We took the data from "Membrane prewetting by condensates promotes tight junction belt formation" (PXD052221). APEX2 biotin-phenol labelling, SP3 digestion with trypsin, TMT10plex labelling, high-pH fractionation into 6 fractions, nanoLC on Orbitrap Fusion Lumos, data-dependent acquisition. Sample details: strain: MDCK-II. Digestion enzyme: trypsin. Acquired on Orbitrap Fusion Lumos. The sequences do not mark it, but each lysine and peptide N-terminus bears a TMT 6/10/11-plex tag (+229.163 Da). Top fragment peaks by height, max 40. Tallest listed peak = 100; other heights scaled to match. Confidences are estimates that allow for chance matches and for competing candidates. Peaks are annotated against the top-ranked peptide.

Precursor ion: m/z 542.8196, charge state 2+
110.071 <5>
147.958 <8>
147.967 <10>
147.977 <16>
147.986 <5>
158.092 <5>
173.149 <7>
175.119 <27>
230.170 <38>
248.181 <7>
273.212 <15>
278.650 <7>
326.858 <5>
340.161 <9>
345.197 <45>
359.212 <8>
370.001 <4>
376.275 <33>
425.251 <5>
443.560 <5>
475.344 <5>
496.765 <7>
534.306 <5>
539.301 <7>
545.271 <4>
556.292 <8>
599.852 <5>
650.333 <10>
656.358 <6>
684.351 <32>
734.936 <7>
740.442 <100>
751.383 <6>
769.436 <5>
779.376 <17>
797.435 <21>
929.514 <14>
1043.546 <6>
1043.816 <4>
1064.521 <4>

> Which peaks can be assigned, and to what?
740.442 is y6 | 345.197 is b1 | 230.170 is intact tag | 684.351 is b4 | 175.119 is y1 | 797.435 is b5 | 340.161 is internal-PNQ | 556.292 is b3 | 656.358 is a4 | 769.436 is a5 | 158.092 is y1-NH3 | 534.306 is parent-NH3++

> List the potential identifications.
DPNQLIR
Confidence: 90%

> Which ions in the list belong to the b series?
b1, b3, b4 and b5.

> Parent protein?
AP-3 complex subunit beta-1 (AP3B1, Q7YRF1), residues 126 to 132; it is shared, with other genes numbering 1.

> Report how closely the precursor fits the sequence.
From the calculated m/z, 542.8193, an error of +0.6 ppm follows.

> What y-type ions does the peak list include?
y1 and y6.